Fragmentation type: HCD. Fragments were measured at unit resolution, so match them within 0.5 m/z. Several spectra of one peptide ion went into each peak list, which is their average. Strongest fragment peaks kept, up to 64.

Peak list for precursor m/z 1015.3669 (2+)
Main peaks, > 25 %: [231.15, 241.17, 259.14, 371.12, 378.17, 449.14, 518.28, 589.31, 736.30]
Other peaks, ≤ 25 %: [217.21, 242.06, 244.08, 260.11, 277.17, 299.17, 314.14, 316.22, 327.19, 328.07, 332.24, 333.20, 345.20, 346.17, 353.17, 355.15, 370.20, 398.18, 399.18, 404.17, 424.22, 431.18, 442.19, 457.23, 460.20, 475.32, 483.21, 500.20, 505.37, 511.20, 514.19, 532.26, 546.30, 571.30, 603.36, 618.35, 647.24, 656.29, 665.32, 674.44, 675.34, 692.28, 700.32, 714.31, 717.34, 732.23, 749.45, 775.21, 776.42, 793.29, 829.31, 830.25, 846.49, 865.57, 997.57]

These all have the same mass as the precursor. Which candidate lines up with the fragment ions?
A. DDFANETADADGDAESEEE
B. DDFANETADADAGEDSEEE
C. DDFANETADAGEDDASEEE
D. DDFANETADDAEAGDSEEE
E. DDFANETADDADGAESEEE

Final answer: D, DDFANETADDAEAGDSEEE. Totals of matched b and y ions: 7 for A, 7 for B, 6 for C, 9 for D and 7 for E.

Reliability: near certain
Annotated peaks: b2 at 231.15 | y2-H2O at 259.14 | y2 at 277.17 | b3 at 378.17 | b4-H2O at 431.18 | b4 at 449.14 | b5-NH3 at 546.30 | y6-H2O at 647.24 | y6 at 665.32 | b6 at 692.28 | y7 at 736.30 | b7 at 793.29